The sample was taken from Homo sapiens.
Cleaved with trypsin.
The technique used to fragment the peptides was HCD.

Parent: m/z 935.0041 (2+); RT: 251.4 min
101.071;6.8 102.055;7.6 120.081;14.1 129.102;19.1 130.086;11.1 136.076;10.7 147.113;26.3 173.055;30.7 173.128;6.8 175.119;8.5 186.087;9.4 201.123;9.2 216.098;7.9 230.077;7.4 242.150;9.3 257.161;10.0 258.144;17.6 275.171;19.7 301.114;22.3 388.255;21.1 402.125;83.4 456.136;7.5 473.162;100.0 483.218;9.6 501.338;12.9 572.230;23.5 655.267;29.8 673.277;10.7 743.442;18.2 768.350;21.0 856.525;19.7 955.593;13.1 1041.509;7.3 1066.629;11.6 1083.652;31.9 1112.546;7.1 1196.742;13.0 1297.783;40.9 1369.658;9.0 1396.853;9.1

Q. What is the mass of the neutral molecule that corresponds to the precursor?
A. 1867.994 Da, which is the difference m/z − 1.00728 multiplied by 2.

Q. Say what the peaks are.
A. {"147.113": "y1 +K", "275.171": "y2 +Q", "388.255": "y3 +I", "501.338": "y4 +L", "743.442": "y6 +NQ", "856.525": "y7 +L", "955.593": "y8 +V", "1083.652": "y9 +Q", "1196.742": "y10 +I", "1297.783": "y11 +T", "1396.853": "y12 +V", "173.055": "b1 +[+43.0058]-E", "402.125": "b3 +ND", "473.162": "b4 +A", "572.230": "b5 +V", "673.277": "b6 +T", "129.102": "y1-H2O", "130.086": "y1-NH3", "257.161": "y2-H2O", "258.144": "y2-NH3", "1066.629": "y9-NH3", "456.136": "b4-NH3", "655.267": "b6-H2O", "768.350": "b7-H2O", "173.128": "VT-CO internal", "201.123": "VT internal", "230.077": "ND internal", "242.150": "IQ internal", "301.114": "NDA internal", "101.071": "immonium Q", "102.055": "immonium E"}

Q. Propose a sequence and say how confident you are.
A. [+43.0058]-ENDAVTIQVLNQLIQK, probability 0.99

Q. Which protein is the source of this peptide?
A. Vacuolar protein sorting-associated protein 35 (VPS35, Q96QK1), residues 734 to 749.